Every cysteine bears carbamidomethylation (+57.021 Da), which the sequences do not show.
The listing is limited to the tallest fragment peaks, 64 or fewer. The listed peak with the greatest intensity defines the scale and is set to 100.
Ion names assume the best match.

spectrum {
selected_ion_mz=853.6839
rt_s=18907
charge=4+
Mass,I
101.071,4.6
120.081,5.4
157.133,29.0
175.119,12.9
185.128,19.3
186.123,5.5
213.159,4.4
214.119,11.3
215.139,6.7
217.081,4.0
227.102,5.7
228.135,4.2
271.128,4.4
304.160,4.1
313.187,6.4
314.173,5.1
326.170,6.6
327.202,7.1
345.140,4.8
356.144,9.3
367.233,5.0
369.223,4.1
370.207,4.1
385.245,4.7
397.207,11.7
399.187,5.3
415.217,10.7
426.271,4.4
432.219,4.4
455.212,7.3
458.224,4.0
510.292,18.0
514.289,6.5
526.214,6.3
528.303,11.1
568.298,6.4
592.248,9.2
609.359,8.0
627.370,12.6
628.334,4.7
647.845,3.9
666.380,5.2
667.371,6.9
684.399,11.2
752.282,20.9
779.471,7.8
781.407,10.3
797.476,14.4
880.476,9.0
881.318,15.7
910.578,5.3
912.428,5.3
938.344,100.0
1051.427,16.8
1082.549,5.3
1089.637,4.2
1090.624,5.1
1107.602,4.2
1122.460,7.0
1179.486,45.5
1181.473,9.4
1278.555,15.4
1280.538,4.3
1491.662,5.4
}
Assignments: 101.071 Q immonium, 157.133 a2, 175.119 y1, 185.128 b2, 186.123 internal-VN-28, 213.159 internal-LV, 214.119 internal-VN, 215.139 internal-TL, 217.081 internal-TD, 227.102 internal-PE, 228.135 internal-VGA, 304.160 y2, 313.187 internal-VNV, 314.173 b3, 327.202 internal-LVN, 345.140 internal-TDQ, 356.144 internal-PEE, 370.207 internal-NVVG, 385.245 internal-GLLT, 397.207 b4-18, 415.217 b4, 426.271 internal-VLVN, 432.219 y3, 455.212 internal-PEEV, 458.224 internal-LTDQ, 510.292 b5-18, 526.214 y8^2, 528.303 b5, 568.298 internal-PEEVL, 592.248 y4, 609.359 b6-18, 627.370 b6, 666.380 b7-18, 684.399 b7, 752.282 y5, 779.471 b8-18, 797.476 b8, 881.318 y6, 938.344 y7, 1051.427 y8, 1122.460 y9, 1179.486 y10, 1278.555 y11, 1491.662 y13
Possible sequences:
1. AIETLVGLLTDQPEEVLVNVVGALGECCQER (firm, 99%)
Modified residues: only the fixed ones
Formula: C145H243N39O51S2
Calculated mass: 3410.7062 Da
Error: +0.1 ppm
Source protein: Outer dynein arm-docking complex subunit 2 (ODAD2, Q5T2S8)
Residues: 757-787
Organism: Homo sapiens
Measured neutral mass: 3410.706 Da

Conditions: The sample was sourced from Homo sapiens. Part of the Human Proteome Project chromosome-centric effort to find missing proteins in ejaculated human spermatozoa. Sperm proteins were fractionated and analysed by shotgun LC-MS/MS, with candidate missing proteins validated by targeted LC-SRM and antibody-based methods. Sample conditions: material: ejaculated spermatozoa. Digested with trypsin. Fragmentation mode: HCD.